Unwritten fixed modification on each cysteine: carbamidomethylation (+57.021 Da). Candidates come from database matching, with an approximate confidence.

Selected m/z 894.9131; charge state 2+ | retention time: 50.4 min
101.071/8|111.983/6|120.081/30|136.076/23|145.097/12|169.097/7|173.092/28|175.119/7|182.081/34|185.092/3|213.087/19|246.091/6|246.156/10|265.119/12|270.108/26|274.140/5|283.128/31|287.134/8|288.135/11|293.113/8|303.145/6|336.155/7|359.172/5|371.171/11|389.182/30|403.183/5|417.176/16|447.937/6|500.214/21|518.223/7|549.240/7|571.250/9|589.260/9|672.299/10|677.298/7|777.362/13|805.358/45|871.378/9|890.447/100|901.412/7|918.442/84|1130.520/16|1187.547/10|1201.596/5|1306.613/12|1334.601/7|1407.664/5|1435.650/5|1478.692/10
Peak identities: y1 +Y 182.081, y2 +T 283.128, y8 871.378, b4 549.240, b5 +Q 677.298, b6 +Q 805.358, b7 +I 918.442, b9 +PD 1130.520, b10 +G 1187.547, b11 +F 1334.601, b12 +T 1435.650, y2-H2O 265.119, y3-H2O 336.155, b2-NH3 303.145, b7-NH3 901.412, a6 777.362, a7 890.447, a11 1306.613, a12 1407.664, int TA-CO 145.097, int TA 173.092, int PD-CO 185.092, int PD 213.087, int PDG 270.108, int TAT 274.140, int PDGF 417.176, int PDGFT 518.223, int PDGFTA 589.260, imm. Q 101.071, imm. F 120.081, imm. Y 136.076
Best candidate: YRDNQQIPDGFTATY (0.99)
Molecular formula: C79H113N21O27
Mass error: +0.1 ppm
Bonds covered: 10 of 14
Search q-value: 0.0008
Protein match: Outer membrane protein (Synpcc7942_0620, Q31QL7)
Location: 102-116
Order taken from the database: Y1-N4, P8-D9

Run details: Origin (species): Synechococcus elongatus PCC 7942 = FACHB-805. Isolated thylakoid membranes digested in-solution with trypsin (Rapigest, ammonium bicarbonate), C18 StageTip desalting; nanoLC-MS/MS on a Q Exactive in data-dependent top-10 mode; label-free quantification in Progenesis QI. Sample conditions: strain: PCC 7942; material: isolated thylakoid membranes; genotype: wild type; medium: BG11; treatment: growth light (40 µmol photons m-2 s-1); time: 14 days. The peptides result from digestion with trypsin. Acquisition instrument: Q Exactive.